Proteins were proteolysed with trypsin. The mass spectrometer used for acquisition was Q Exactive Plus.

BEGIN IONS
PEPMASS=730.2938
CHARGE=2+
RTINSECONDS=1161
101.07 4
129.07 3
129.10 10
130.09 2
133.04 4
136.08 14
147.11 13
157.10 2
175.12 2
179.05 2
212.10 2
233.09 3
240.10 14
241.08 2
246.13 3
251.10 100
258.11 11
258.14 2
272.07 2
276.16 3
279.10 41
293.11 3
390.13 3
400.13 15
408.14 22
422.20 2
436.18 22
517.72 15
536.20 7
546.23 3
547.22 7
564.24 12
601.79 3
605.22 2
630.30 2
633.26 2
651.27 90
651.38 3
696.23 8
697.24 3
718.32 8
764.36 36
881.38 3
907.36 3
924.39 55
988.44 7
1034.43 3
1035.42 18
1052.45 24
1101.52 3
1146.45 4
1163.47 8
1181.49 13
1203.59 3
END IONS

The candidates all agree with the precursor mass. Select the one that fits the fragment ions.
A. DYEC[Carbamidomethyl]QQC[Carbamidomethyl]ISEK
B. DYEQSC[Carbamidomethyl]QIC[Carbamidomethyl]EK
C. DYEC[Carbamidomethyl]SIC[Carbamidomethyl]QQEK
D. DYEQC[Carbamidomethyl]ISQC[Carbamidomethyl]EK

D: DYEQC[Carbamidomethyl]ISQC[Carbamidomethyl]EK. How many b and y ions match? 8 for A, 9 for B, 6 for C and 13 for D.

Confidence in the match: 99%
Peak annotations: imm. Q 101.07 | y1-H2O 129.10 | y1-NH3 130.09 | imm. C(cam) 133.04 | imm. Y 136.08 | y1 147.11 | int(EQ-H2O) 240.10 | a2 251.10 | int(EQ) 258.11 | y2-H2O 258.14 | y2 276.16 | b2 279.10 | int(YE) 293.11 | b3-H2O 390.13 | b3 408.14 | y3 436.18 | y8-H2O++ 517.72 | b4 536.20 | y4-H2O 546.23 | y4-NH3 547.22 | y4 564.24 | y5-H2O 633.26 | y5 651.27 | b5 696.23 | y6 764.36 | y7-NH3 907.36 | y7 924.39 | y8-H2O 1034.43 | y8-NH3 1035.42 | y8 1052.45 | y9-H2O 1163.47 | y9 1181.49